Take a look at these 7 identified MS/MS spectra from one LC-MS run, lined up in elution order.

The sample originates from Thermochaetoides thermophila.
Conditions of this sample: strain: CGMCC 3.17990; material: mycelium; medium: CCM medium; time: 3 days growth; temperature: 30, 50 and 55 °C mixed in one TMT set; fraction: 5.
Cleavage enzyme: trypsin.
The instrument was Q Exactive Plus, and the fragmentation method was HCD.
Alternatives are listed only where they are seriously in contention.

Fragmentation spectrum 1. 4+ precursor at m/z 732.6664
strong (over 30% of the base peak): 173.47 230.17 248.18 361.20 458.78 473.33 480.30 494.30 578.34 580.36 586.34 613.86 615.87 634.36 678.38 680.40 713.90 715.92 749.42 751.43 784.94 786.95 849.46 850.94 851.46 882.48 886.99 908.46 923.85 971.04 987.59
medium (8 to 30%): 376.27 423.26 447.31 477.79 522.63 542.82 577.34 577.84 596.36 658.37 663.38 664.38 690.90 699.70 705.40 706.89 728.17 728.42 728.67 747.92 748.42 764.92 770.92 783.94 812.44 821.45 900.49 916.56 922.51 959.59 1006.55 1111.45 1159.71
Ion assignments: {"y1+ +K(+229.16)": 376.27, "y2+ +A": 447.31, "y4+ +EE": 705.40, "y6+ +PK(+229.16)": 1159.71, "y6++": 580.36, "y7++ +A": 615.87, "y8++ +E": 680.40, "y9++ +A": 715.92, "y10++ +A": 751.43, "y11++ +A": 786.95, "y13++ +AE": 886.99, "y14++ +A": 922.51, "y15++ +P": 971.04, "y16++ +A": 1006.55, "b3++ +(+229.16)-K(+229.16)EE": 423.26, "b4+ +A": 916.56, "b4++": 458.78, "b5+ +A": 987.59, "b5++": 494.30, "b6++ +P": 542.82, "b7++ +A": 578.34, "b8++ +A": 613.86, "b9++ +E": 678.38, "b10++ +A": 713.90, "b11++ +A": 749.42, "b12++ +A": 784.94, "b13++ +E": 849.46, "a5+": 959.59, "precursor-H2O++++": 728.17, "precursor-NH3++++": 728.42, "intact tag": 230.17, "precursor-NH3++++ 13C": 728.67}
Best match: (+229.16)-K(+229.16)EEAAPAAEAAAEAPK(+229.16)EEAK(+229.16) (99%)
Source protein: Meiotic expression up-regulated protein 6 PH domain-containing protein (CTHT_0073550, G0SHV9)
Protein positions: 326-345
Taxon: Chaetomium thermophilum
Order not fixed by the main ion series: K1-E3, P15-K16

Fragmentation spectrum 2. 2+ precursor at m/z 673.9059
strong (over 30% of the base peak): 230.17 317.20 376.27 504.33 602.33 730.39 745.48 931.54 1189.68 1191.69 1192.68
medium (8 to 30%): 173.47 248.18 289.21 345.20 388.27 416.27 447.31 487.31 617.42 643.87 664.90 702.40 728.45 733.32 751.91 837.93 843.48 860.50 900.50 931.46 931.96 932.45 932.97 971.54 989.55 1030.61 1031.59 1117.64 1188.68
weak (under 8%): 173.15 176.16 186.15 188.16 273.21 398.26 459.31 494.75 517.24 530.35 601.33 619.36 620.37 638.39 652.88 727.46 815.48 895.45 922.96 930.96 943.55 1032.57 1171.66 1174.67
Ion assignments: {"y1+ +K(+229.16)": 376.27, "y2+ +A": 447.31, "y3+ +G": 504.33, "y4+ +L": 617.42, "y5+ +Q": 745.48, "y6+ +D": 860.50, "y7+ +A": 931.54, "y8+ +V": 1030.61, "b1+ +(+229.16)-S": 317.20, "b2+ +V": 416.27, "b3+ +A": 487.31, "b4+ +D": 602.33, "b5+ +Q": 730.39, "b6+ +L": 843.48, "b7+ +G": 900.50, "y5-NH3+": 728.45, "b2-H2O+": 398.26, "a1+": 289.21, "a2+": 388.27, "a3+": 459.31, "a5+": 702.40, "a6+": 815.48, "precursor-H2O++": 664.90, "intact tag": 230.17}
Best match: (+229.16)-SVADQLGAK(+229.16) (99%)
Source protein: EDC4-like protein pdc1 beta-propeller domain-containing protein (CTHT_0007720, G0RYS4)
Protein positions: 1256-1264
Taxon: Chaetomium thermophilum
Order not fixed by the main ion series: none

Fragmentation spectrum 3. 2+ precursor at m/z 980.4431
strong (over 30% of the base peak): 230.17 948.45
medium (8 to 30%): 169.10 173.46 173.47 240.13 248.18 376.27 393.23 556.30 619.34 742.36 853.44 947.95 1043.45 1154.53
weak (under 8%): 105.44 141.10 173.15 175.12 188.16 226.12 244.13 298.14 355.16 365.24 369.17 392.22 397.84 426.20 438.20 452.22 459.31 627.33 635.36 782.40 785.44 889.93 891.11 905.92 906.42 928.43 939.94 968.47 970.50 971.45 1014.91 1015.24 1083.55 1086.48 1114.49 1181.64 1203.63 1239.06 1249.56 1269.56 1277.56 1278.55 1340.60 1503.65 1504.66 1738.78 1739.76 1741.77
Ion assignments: {"y1+ +K(+229.16)": 376.27, "b1+ +(+229.16)-Y": 393.23, "b2+ +Y": 556.30, "b3+ +A": 627.33, "b4+ +D": 742.36, "b6+ +GE": 928.43, "b7+ +D": 1043.45, "b8+ +A": 1114.49, "b9+ +Y": 1277.56, "y2-CH4SO+": 459.31, "y3-CH4SO+": 619.34, "y4-CH4SO+": 782.40, "y5-CH4SO+": 853.44, "y6-CH4SO+": 968.47, "y8-CH4SO+": 1154.53, "y9-CH4SO+": 1269.56, "y10-CH4SO+": 1340.60, "y11-CH4SO+": 1503.65, "a1+": 365.24, "a9+": 1249.56, "precursor-CH4SO++": 948.45, "intact tag": 230.17, "b9+ 13C": 1278.55, "y11-CH4SO+ 13C": 1504.66}
Best match: (+229.16)-YYADGEDAYC(+57.02)M(+15.99)K(+229.16) (99%)
Source protein: N-acetyltransferase domain-containing protein (CTHT_0063490, G0SEE8)
Protein positions: 147-158
Taxon: Chaetomium thermophilum
Order not fixed by the main ion series: G5-E6, C10-M11

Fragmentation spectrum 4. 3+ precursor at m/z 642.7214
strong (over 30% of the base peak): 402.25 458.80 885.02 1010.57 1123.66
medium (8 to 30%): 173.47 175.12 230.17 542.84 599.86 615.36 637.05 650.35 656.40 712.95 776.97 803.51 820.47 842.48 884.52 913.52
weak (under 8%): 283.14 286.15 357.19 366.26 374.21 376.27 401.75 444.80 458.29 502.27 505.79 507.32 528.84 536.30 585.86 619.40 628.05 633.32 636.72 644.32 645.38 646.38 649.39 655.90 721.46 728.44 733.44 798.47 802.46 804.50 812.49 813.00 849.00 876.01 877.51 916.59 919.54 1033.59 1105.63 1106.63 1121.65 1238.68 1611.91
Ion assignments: {"y1+ +R": 175.12, "y3+ +AQ": 374.21, "y4+ +Q": 502.27, "y5+ +L": 615.36, "y6+ +L": 728.44, "y7+ +N": 842.48, "y8+ +A": 913.52, "y9+ +P": 1010.57, "y9++": 505.79, "y10+ +L": 1123.66, "y11+ +D": 1238.68, "y12++ +K(+229.16)": 798.47, "b3+ +(+229.16)-TK(+229.16)D": 803.51, "b3++": 402.25, "b4+ +L": 916.59, "b4++": 458.80, "b5++ +P": 507.32, "b6++ +A": 542.84, "b7++ +N": 599.86, "b8++ +L": 656.40, "b9++ +L": 712.95, "b10++ +Q": 776.97, "b11++ +A": 812.49, "y2-NH3+": 286.15, "y3-NH3+": 357.19, "y10-NH3+": 1106.63, "precursor-H2O+++": 636.72, "precursor-NH3+++": 637.05, "PAN internal": 283.14, "intact tag": 230.17, "b11++ 13C": 813.00}
Best match: (+229.16)-TK(+229.16)DLPANLLQAQR (99%)
Source protein: 6-phosphogluconate dehydrogenase, decarboxylating (CTHT_0060270, G0SEZ8)
Protein positions: 473-485
Taxon: Chaetomium thermophilum
Order not fixed by the main ion series: none

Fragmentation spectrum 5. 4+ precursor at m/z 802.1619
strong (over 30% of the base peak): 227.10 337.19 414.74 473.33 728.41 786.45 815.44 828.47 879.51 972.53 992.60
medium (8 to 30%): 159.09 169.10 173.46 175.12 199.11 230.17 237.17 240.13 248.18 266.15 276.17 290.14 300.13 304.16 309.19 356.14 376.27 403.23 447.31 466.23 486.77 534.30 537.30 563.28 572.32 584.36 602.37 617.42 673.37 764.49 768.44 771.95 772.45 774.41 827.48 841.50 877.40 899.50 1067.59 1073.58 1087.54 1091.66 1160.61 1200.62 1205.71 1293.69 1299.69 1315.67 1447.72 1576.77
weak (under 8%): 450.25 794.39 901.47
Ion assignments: {"y1+ +K(+229.16)": 376.27, "y2+ +P": 473.33, "y2++": 237.17, "y3+ +E": 602.37, "y5+ +PE": 828.47, "y5++": 414.74, "y6+ +A": 899.50, "y6++": 450.25, "y8+ +PA": 1067.59, "y8++": 534.30, "y10+ +PE": 1293.69, "y14++": 815.44, "b3+ +(+229.16)-DNL": 572.32, "b4+ +T": 673.37, "b5+ +L": 786.45, "b6+ +W": 972.53, "b7+ +T": 1073.58, "b8+ +S": 1160.61, "b11+ +SEA": 1447.72, "b12+ +E": 1576.77, "y3-H2O+": 584.36, "b5-H2O+": 768.44, "PA internal": 169.10, "EP-CO internal": 199.11, "EP internal": 227.10, "PAA internal": 240.13, "PPA internal": 266.15, "PPAA internal": 337.19, "PEE internal": 356.14, "PAAPE internal": 466.23, "PPAAPE internal": 563.28, "immonium W": 159.09, "intact tag": 230.17}
Best match: (+229.16)-DNLTLWTSSEAEPPAAPEPAAPEEPK(+229.16) (99%)
Source protein: Putative 14-3-3 protein (CTHT_0054410, G0SBQ5)
Protein positions: 204-229
Taxon: Chaetomium thermophilum
Order not fixed by the main ion series: D1-L3, S9-A11, P13-A16, P17-E18, P19-A20, P22-E23
Probable second peptide in the scan: (+229.16)-NGIVDLPFDDDR [z=2] - y1+ 175.12, y2+ 290.14, b5+ 728.41, b6+ 841.50, y7+ 877.40, b10+ 1315.67

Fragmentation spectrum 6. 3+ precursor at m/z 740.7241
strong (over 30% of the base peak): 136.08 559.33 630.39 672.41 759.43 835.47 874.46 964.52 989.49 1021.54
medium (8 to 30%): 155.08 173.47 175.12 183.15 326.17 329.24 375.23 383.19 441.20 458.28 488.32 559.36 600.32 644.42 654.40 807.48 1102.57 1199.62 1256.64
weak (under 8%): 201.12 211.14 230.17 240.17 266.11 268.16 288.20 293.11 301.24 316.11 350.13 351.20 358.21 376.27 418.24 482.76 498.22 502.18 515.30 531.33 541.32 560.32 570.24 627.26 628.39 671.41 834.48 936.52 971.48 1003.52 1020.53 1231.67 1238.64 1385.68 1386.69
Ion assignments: {"y1+ +R": 175.12, "y2+ +I": 288.20, "y3+ +S": 375.23, "y4+ +I": 488.32, "y6+ +AA": 630.39, "y7+ +E": 759.43, "y8+ +D": 874.46, "y9+ +D": 989.49, "y10+ +L": 1102.57, "y11+ +P": 1199.62, "y11++": 600.32, "y12+ +G": 1256.64, "y13+ +E": 1385.68, "b1+ +(+229.16)-V": 329.24, "b2+ +E": 458.28, "b3+ +T": 559.33, "b4+ +L": 672.41, "b5+ +Y": 835.47, "b6+ +E": 964.52, "b7+ +G": 1021.54, "b9+ +PL": 1231.67, "y3-NH3+": 358.21, "y9-H2O+": 971.48, "y12-H2O+": 1238.64, "b3-H2O+": 541.32, "b4-H2O+": 654.40, "b7-H2O+": 1003.52, "a1+": 301.24, "a3+": 531.33, "a4+": 644.42, "a5+": 807.48, "a6+": 936.52, "GP internal": 155.08, "PL-CO internal": 183.15, "IS internal": 201.12, "PL internal": 211.14, "GPL internal": 268.16, "YE internal": 293.11, "DEA internal": 316.11, "PLD internal": 326.17, "YEG internal": 350.13, "GPLD internal": 383.19, "PLDD internal": 441.20, "PLDDE internal": 570.24, "immonium Y": 136.08, "intact tag": 230.17, "y13+ 13C": 1386.69}
Best match: (+229.16)-VETLYEGPLDDEAAISIR (99%)
Source protein: Elongation factor 2 (CTHT_0033570, G0S5T7)
Protein positions: 355-372
Taxon: Chaetomium thermophilum
Order not fixed by the main ion series: none

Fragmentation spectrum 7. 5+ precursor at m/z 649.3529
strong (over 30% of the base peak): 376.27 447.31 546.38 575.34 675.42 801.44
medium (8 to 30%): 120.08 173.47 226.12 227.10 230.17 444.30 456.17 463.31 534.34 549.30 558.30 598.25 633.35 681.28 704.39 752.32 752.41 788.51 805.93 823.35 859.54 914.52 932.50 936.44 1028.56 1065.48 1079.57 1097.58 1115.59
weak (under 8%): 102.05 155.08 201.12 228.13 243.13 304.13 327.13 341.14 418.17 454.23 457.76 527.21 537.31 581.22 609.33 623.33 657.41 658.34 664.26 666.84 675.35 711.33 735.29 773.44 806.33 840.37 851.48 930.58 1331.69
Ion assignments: {"y1+ +K(+229.16)": 376.27, "y2+ +A": 447.31, "y3+ +V": 546.38, "y4+ +E": 675.42, "y5+ +L": 788.51, "y6+ +A": 859.54, "y7+ +A": 930.58, "y14++": 805.93, "b2+ +(+229.16)-TL": 444.30, "b3+ +M": 575.34, "b5+ +PE": 801.44, "b6+ +L": 914.52, "b7+ +N": 1028.56, "b8+ +S": 1115.59, "y4-H2O+": 657.41, "b8-H2O+": 1097.58, "b10-H2O+": 1331.69, "a5+": 773.44, "PG internal": 155.08, "SI internal": 201.12, "PGA internal": 226.12, "PE internal": 227.10, "LN internal": 228.13, "EL internal": 243.13, "PDN internal": 327.13, "GAPD internal": 341.14, "PELN internal": 454.23, "PDNE internal": 456.17, "PDNEA internal": 527.21, "PDNEAA internal": 598.25, "immonium E": 102.05, "immonium F": 120.08, "intact tag": 230.17}
Best match: (+229.16)-TLMPELNSFSIGLPGAPDNEAALEVAK(+229.16) (99%)
Source protein: asparagine synthase (glutamine-hydrolyzing) (CTHT_0063130, G0SEB2)
Protein positions: 278-304
Taxon: Chaetomium thermophilum
Order not fixed by the main ion series: T1-L2, P4-E5, F9-L13, P14-E20